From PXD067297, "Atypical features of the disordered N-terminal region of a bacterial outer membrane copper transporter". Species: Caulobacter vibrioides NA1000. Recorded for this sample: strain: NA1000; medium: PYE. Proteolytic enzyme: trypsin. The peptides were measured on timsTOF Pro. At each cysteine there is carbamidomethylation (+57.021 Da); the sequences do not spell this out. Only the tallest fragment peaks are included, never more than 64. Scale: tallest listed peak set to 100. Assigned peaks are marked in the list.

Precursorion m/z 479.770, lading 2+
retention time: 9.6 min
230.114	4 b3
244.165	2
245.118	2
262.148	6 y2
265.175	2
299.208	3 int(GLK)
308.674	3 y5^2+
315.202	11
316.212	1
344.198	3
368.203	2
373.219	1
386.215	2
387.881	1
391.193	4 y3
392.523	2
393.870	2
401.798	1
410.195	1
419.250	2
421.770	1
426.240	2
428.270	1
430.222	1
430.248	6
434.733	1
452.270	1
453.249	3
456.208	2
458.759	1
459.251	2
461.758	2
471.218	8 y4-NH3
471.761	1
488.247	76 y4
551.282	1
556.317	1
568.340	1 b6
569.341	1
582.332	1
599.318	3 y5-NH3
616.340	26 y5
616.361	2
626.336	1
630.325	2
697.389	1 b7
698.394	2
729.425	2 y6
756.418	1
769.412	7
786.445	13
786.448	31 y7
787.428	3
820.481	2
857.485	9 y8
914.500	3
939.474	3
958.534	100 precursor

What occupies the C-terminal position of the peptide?
Arginine (R)

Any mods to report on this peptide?
No, none.

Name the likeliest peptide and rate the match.
TAGLKPESR (confident)

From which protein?
RNA 2',3'-cyclic phosphodiesterase (CCNA_03776, A0A0H3CE05), residues 108 to 116.

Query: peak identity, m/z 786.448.
m/z 786.448, ion y7, the last 7 residues (GLKPESR), charge 1+.

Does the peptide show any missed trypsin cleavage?
No missed sites.

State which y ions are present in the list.
y2, y3, y4, y5, y6, y7 and y8.